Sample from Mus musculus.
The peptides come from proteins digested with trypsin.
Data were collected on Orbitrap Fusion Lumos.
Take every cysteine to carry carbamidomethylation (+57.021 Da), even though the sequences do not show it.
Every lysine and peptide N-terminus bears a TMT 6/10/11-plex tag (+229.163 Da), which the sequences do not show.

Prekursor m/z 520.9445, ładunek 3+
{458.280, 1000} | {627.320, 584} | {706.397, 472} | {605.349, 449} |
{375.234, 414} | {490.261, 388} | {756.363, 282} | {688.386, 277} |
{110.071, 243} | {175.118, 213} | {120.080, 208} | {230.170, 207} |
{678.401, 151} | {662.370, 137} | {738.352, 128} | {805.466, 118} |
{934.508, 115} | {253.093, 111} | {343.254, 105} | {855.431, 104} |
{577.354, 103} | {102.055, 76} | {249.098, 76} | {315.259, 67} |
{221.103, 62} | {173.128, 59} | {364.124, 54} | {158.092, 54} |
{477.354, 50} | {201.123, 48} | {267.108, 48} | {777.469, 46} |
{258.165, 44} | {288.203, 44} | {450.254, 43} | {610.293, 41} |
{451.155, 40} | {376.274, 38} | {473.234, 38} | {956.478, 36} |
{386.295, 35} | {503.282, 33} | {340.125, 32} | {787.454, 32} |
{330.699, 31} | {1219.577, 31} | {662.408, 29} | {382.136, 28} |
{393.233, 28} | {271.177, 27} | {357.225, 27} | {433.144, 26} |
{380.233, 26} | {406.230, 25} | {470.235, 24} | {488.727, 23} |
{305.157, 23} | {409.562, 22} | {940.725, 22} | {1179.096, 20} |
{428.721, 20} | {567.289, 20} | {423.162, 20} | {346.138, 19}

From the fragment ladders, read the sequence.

Neutral precursor mass: 1559.812 Da, from m/z 520.9445 at charge 3+.

y ladder (C-terminus first), start = water + proton (19.018):
y1 175.118: +156.100 = R
y2 288.203: +113.085 = L/I
y3 375.234: +87.031 = S
y4 490.261: +115.027 = D
y5 627.320: +137.059 = H
y6 756.363: +129.043 = E
y7 855.431: +99.068 = V
y8 956.478: +101.047 = T
Subtract the last y ion from the whole peptide (MH+): 604.34 = an open gap

b series read N-terminus first; origin at a proton (1.007):
b1 343.254: +342.247 = L/I with the terminal +229.16
b2 458.280: +115.026 = D
b3 605.349: +147.069 = F
b4 706.397: +101.048 = T
b5 805.466: +99.069 = V
b6 934.508: +129.042 = E

Match: LDFTVEHDSLR, calculated mass 1559.815 Da. The ladders do not distinguish L from I.

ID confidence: almost certain, 99%
Matched peaks: immonium E 102.055 | immonium H 110.071 | immonium F 120.080 | y1-NH3 158.092 | int TV-CO 173.128 | y1 175.118 | int TV 201.123 | intact tag 230.170 | int EH-H2O 249.098 | int HD 253.093 | int EH 267.108 | y2-NH3 271.177 | y2 288.203 | y5-H2O++ 305.157 | a1 315.259 | int HDS 340.125 | b1 343.254 | y3-H2O 357.225 | int EHD-H2O 364.124 | y3 375.234 | int EHD 382.136 | b2 458.280 | y4-NH3 473.234 | y4 490.261 | a3 577.354 | b3 605.349 | y5-NH3 610.293 | y5 627.320 | a4 678.401 | b4-H2O 688.386 | b4 706.397 | y6-H2O 738.352 | y6 756.363 | a5 777.469 | b5-H2O 787.454 | b5 805.466 | y7 855.431 | b6 934.508 | y8 956.478